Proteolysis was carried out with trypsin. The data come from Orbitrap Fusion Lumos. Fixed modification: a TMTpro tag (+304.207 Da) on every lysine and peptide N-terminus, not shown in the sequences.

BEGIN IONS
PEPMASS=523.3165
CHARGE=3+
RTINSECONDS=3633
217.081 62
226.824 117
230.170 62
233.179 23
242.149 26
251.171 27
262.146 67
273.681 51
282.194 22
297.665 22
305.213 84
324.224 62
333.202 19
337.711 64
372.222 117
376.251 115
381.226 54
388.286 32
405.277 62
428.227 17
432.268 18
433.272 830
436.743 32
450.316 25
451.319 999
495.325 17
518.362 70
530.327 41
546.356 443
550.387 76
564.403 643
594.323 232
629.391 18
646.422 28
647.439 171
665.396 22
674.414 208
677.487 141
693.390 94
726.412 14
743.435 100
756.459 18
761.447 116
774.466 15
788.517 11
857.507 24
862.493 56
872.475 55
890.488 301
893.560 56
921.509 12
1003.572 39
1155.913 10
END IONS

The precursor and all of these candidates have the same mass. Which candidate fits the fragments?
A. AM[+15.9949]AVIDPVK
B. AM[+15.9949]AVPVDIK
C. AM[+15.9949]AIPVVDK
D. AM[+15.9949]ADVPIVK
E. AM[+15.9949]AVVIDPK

Candidate A. How many b and y ions match? 8 for A, 5 for B, 3 for C, 4 for D and 4 for E.

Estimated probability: 99%
Ions assigned: 451.319 = y1, 594.323 = b3, 647.439 = y3, 376.251 = b1, 693.390 = b4, 305.213 = tag ion, 550.387 = y2, 324.224 = y3²⁺, 530.327 = b3-CH4SO, 857.507 = b6-CH4SO, 665.396 = a4, 629.391 = b4-CH4SO, 921.509 = b6
Likely co-fragmented peptide: QIQSEIIK [z=3] - 546.356 = b2, 564.403 = y2, 674.414 = b3, 677.487 = y3, 761.447 = b4, 890.488 = b5, 893.560 = y5, 1003.572 = b6